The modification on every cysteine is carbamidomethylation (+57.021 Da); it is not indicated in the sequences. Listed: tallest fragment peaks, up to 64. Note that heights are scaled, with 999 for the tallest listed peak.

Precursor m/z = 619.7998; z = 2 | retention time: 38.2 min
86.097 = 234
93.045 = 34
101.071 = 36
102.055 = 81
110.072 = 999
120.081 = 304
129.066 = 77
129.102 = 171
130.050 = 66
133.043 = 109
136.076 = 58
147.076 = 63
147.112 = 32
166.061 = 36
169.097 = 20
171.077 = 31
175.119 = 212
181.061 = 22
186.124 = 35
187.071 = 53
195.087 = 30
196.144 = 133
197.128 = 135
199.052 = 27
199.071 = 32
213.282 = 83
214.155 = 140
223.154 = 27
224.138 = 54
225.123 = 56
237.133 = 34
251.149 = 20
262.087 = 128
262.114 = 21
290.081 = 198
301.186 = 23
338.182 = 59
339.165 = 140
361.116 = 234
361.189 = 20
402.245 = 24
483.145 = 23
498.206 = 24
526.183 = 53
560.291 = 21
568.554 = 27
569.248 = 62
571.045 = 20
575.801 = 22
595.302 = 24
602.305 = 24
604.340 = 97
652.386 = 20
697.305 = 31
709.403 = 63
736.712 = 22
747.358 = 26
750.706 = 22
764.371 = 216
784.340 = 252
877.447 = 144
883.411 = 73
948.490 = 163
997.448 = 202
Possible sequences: {"QINVSQAYCR": "high"}
Mods: only the fixed ones; Elemental formula: C51H83N17O17S; Calculated mass: 1237.5874 Da; Backbone bonds with an ion: 7 of 9; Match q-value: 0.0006; Precursor neutral mass: 1237.585 Da
Fragment ions:
86.097  immonium L/I
101.071  a1
133.043  immonium C(cam)
136.076  immonium Y
175.119  y1
214.155  a2
224.138  b2-H2O
225.123  b2-NH3
338.182  b3-H2O
339.165  b3-NH3
498.206  y3
569.248  y4
697.305  y5
784.340  y6
883.411  y7
997.448  y8

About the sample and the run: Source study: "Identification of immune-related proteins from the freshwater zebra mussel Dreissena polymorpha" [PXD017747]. Sample species: Dreissena polymorpha. Protease for the digest: trypsin. Measured on Q Exactive HF.